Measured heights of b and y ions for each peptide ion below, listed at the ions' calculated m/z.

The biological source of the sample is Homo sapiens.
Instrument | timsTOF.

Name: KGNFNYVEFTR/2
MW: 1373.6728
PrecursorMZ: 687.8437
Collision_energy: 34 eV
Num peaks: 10
423.235 41 y3
447.235 29 b4
552.278 53 y4
651.346 45 y5
814.409 59 y6
823.410 100 b7
928.452 74 y7
1075.521 61 y8
1189.564 50 y9
1246.585 49 y10

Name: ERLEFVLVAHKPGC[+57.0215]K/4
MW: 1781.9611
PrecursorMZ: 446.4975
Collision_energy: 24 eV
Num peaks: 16
363.689 63 y6++
364.165 74 y3
399.208 75 y7++
448.742 76 y8++
461.218 87 y4
505.284 92 y9++
528.278 52 b4
554.818 66 y10++
589.313 8 y5
675.346 94 b5
726.372 67 y6
774.414 59 b6
797.409 100 y7
887.499 69 b7
896.477 61 y8
1057.604 41 b9

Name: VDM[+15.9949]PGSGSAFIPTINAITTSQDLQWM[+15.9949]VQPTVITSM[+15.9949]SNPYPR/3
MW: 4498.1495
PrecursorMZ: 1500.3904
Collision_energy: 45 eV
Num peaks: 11
272.172 66 y2
532.288 74 y4
733.363 13 y6
880.398 77 y7
965.403 46 b10
1078.487 75 b11
1181.562 78 y10
1406.668 86 y24++
1498.728 53 y26++
1555.750 100 y27++
1687.836 20 b17

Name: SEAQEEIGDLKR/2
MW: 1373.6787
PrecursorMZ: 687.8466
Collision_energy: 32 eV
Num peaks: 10
416.298 97 y3
545.220 100 b5
588.346 86 y5
674.263 57 b6
701.430 47 y6
830.473 12 y7
959.516 52 y8
1087.574 51 y9
1158.611 73 y10
1200.574 49 b11

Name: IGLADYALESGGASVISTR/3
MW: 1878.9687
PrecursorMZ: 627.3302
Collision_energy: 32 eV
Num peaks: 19
276.167 44 y2
363.199 41 y3
470.261 47 b5
476.283 69 y4
532.273 48 y11++
575.351 63 y5
633.324 33 b6
662.383 100 y6
704.361 34 b7
733.420 46 y7
763.378 49 y15++
790.442 99 y8
817.445 93 b8
847.463 40 y9
934.495 50 y10
946.488 74 b9
1033.520 53 b10
1063.538 36 y11
1090.542 22 b11